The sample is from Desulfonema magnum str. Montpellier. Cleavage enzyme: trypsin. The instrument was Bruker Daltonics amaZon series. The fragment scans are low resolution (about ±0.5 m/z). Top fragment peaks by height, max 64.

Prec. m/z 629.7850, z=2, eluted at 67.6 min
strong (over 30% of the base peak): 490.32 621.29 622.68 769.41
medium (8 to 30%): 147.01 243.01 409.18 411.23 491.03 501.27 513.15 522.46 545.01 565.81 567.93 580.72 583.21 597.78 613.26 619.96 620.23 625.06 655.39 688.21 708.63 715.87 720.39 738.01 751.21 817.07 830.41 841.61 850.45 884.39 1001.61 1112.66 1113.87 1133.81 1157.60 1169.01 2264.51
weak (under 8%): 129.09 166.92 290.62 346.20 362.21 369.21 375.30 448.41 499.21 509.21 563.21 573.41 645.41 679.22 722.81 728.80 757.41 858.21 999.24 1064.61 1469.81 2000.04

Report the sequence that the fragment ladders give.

The precursor ion (m/z 629.7850, charge 2+) has a neutral mass of 1257.555 Da.

Beginning at water plus a proton (19.018), read the y ions from the C-terminus:
y1 147.01: +127.99 = K/Q
y3 409.18: +262.17 = a gap, perhaps D + F, or D + M(+15.99), or M + M, or V + Y
y5 655.39: +246.21 = a gap, perhaps D + M, or F + V, or M(+15.99) + V
y6 769.41: +114.02 = N
y7 884.39: +114.98 = D
y8 999.24: +114.85 = D
Taking the last y ion from MH+ leaves 259.32 = a gap, perhaps C(+57.02) + V, or K/Q + M

The b-ion series, read from the N-terminus, with a start of 1.007 (one proton):
b ion 375.30: +374.29 = an unresolved gap
b ion 751.21: +375.91 = an unresolved gap
b ion 850.45: +99.24 = V
b ion 1112.66: +262.21 = a gap, perhaps D + F, or D + M(+15.99), or M + M, or V + Y
Interval from the last b ion to the full peptide (MH+ less H2O): 127.89 = K/Q

b 751.21 plus y 655.39 differs from the neutral mass plus two protons by 147.03 = F

Sequence with mass gaps: (259.32 Da)DDNFV(262.21 Da)(K/Q).

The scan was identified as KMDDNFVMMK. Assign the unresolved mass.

KM weighs 259.135, for the gap of 259.32.
MM weighs 262.081, for the gap of 262.21.
Whole peptide: calculated 1257.556 Da, measured 1257.555.

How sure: 99%
Peak labels:
mz,ion
490.32,b4 or y4-H2O
769.41,y6
884.39,y7
409.18,y3
850.45,b7
655.39,y5
147.01,y1
751.21,b6
565.81,y9++
243.01,b2-NH3
1112.66,b9
375.30,b3
129.09,y1-H2O
999.24,y8